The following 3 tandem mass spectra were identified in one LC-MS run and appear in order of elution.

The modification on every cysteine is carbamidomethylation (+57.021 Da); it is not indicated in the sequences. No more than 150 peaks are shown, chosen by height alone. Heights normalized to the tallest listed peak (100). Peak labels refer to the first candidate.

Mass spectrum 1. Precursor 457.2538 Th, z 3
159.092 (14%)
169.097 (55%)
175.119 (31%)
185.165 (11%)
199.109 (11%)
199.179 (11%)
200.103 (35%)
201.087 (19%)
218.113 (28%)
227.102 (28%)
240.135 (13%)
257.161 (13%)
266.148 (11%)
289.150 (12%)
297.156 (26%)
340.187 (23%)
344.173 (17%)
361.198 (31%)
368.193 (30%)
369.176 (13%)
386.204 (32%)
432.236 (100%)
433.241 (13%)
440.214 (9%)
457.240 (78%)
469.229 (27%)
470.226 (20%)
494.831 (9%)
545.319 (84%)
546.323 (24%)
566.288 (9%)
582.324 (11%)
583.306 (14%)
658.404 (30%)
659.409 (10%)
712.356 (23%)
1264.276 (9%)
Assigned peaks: y1 +R at 175.119; y2 +W at 361.198; y3 +A at 432.236; y4 +I at 545.319; y5 +I at 658.404; b4 at 470.226; b5 +L at 583.306; b6 +E at 712.356; y2-NH3 at 344.173; b2-NH3 at 227.102; b5-NH3 at 566.288; internal PEL at 340.187; internal PELE at 469.229; immonium W at 159.092; y3+i at 433.241; y4+i at 546.323; y5+i at 659.409
First choice: DKPELEIIAWR, probability 0.99

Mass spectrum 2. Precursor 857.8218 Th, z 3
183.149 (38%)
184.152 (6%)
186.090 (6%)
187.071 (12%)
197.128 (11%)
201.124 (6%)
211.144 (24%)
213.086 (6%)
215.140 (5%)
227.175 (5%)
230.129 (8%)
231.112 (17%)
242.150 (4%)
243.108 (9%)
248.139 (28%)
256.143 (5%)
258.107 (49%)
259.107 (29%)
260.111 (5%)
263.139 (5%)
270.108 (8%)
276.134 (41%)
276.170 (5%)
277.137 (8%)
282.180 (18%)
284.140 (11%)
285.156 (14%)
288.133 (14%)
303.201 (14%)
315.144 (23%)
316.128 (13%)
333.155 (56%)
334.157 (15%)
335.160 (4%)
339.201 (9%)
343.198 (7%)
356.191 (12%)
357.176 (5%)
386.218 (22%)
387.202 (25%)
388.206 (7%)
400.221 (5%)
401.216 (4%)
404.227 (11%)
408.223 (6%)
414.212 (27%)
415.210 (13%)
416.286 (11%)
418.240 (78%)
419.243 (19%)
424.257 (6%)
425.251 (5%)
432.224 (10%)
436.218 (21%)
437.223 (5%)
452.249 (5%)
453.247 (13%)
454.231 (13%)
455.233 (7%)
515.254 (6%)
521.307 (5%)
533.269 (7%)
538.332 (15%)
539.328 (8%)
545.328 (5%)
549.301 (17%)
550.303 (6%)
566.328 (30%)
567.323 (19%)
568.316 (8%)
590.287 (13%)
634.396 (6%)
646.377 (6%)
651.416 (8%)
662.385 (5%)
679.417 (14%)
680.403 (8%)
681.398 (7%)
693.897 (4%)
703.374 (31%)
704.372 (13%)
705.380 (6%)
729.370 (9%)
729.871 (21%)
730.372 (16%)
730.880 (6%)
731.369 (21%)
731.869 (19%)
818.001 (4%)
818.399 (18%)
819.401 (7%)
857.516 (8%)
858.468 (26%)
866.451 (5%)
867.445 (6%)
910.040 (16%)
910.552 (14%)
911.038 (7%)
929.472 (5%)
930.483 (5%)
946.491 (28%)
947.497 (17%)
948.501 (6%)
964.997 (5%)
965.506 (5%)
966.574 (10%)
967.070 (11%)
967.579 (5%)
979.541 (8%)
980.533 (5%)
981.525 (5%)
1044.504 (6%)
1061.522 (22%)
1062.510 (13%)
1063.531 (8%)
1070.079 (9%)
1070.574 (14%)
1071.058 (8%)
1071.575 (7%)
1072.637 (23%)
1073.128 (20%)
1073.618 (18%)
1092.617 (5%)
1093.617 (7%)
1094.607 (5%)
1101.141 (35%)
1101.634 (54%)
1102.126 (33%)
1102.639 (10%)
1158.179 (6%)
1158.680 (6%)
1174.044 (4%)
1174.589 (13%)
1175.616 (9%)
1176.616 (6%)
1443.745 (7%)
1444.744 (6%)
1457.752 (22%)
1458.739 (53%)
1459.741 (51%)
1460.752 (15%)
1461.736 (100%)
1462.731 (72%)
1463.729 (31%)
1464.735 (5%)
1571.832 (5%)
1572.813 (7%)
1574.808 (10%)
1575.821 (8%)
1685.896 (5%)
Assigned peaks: y3 +GVK at 303.201; y4 +L at 416.286; y5 +E at 545.328; y6 +T at 646.377; y18(2+) at 910.040; y19(2+) +L at 966.574; y21(2+) +PD at 1072.637; y22(2+) +G at 1101.141; b3 +AGE at 258.107; y22-NH3(2+) at 1092.617; b13-NH3 at 1174.589; b22-NH3(2+) at 1070.079; y19(2+)+i at 967.070; y19(2+)+2i at 967.579; b22-NH3(2+)+i at 1070.574; y22(2+)+i at 1101.634; y22(2+)+2i at 1102.126
First choice: AGEIGPDLGAGPRPVIIQALTELGVK, probability 0.90

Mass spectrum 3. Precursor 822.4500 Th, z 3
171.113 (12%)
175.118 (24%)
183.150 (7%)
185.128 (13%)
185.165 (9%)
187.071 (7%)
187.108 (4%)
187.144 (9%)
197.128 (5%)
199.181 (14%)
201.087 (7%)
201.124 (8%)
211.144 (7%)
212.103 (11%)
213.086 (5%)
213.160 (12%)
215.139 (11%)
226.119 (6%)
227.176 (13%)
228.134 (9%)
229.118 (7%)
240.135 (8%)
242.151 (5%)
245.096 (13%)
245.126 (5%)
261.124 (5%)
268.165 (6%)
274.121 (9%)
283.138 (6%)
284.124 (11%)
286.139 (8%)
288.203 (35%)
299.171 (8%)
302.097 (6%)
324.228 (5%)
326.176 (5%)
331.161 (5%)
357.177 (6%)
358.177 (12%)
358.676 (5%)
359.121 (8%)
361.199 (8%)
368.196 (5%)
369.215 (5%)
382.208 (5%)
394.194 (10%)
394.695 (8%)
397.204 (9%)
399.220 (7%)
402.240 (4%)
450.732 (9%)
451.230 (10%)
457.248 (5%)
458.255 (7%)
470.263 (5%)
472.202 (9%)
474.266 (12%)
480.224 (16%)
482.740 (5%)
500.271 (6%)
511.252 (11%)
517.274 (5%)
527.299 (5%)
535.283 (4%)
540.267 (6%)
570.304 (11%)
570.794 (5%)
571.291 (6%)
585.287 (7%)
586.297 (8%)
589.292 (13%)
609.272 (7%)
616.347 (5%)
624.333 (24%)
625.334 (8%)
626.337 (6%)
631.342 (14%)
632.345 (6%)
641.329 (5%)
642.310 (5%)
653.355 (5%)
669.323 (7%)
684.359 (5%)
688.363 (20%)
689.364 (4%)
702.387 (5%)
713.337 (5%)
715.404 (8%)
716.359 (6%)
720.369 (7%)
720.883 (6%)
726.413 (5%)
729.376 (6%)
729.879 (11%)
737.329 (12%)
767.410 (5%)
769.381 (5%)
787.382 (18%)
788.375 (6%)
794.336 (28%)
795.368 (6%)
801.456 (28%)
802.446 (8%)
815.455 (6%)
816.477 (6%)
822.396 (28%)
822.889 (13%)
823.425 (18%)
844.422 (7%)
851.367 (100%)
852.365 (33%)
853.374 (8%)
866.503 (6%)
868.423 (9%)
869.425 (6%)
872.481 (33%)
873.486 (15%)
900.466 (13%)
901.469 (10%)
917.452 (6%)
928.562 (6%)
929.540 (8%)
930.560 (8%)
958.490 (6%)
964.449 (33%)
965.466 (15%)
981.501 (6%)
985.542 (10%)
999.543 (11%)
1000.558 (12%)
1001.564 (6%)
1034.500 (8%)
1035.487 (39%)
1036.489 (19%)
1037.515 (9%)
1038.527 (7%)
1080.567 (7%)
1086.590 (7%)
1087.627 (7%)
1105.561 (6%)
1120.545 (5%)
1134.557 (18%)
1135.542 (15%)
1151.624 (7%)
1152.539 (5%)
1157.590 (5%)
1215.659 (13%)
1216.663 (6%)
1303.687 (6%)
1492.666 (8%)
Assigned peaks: y1 +R at 175.118; y2 +L at 288.203; y4 +AD at 474.266; y5 +D at 589.292; y6 +V at 688.363; y7 +I at 801.456; y8 +A at 872.481; y11 +ETL at 1215.659; b2 +AV at 171.113; b3 +P at 268.165; b11 at 1151.624; y4-NH3 at 457.248; y5-H2O at 571.291; y6+i at 689.364; y8+i at 873.486; y11+i at 1216.663
First choice: AVPDALNIPM(ox)LVETLAIVDADLR, probability 0.99
Another precursor seems to contribute: LCGSGLQAIVSAAQTILLGDADVAIGGGAESMSR (4+, m/z 822.92): b2 at 274.121; y4 at 480.224; y7 at 737.329; b8 at 787.382; y9 at 851.367; b9 at 900.466; y10 at 964.449; y11 at 1035.487; y12 at 1134.557; y16 at 1492.666

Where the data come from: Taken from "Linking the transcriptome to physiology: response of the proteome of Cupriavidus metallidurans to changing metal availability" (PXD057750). This sample is of Cupriavidus metallidurans CH34 origin. Ultrasonication, ultracentrifugation into soluble and membrane fractions, SP3 digestion with trypsin/Lys-C, C18 cleanup; 180 min nanoLC gradient, Orbitrap Exploris 480 with FAIMS, label-free. Conditions of this sample: medium: Tris-buffered mineral salt medium with sodium gluconate. Digestion was done with trypsin. Spectra from Orbitrap Exploris 480, fragmentation method HCD.